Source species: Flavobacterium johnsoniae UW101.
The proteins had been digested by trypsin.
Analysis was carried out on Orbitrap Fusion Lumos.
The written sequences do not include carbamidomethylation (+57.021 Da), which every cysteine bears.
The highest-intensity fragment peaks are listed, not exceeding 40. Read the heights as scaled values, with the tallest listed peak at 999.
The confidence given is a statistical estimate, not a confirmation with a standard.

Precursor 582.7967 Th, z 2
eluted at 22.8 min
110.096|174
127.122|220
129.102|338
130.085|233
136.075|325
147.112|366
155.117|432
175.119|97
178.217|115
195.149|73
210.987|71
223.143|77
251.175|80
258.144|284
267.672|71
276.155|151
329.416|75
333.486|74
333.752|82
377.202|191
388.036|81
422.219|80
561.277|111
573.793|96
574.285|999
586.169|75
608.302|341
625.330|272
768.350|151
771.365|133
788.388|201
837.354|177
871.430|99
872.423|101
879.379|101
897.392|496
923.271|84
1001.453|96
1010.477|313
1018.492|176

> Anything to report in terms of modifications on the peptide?
Yes. On the peptide: an acetaldehyde adduct on the N-terminus.

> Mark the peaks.
147.112 -> y1 +K, 276.155 -> y2 +E, 377.202 -> y3 +T, 768.350 -> y6 +NNY, 897.392 -> y7 +E, 1010.477 -> y8 +L, 155.117 -> b1 +(+26.02)-K, 625.330 -> b5, 788.388 -> b6 +Y, 129.102 -> y1-H2O, 130.085 -> y1-NH3, 258.144 -> y2-H2O, 879.379 -> y7-H2O, 251.175 -> b2-NH3, 608.302 -> b5-NH3, 771.365 -> b6-NH3, 871.430 -> b7-H2O, 1001.453 -> b8-NH3, 127.122 -> a1, 573.793 -> p-H2O 2+, 574.285 -> p-NH3 2+, 136.075 -> imm. Y

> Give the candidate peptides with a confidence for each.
{"(+26.02)-KLENNYTEK": "90%"}

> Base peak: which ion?
m/z 574.285: p-NH3 2+, the whole peptide after loss of ammonia.

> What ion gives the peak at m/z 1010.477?
mz=1010.477; ion=y8; description=the last 8 residues (LENNYTEK), charge 1+

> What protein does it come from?
Alpha-2-macroglobulin domain protein (Fjoh_1529, A5FJR3), residues 376 to 384.

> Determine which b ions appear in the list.
b1, b5 and b6.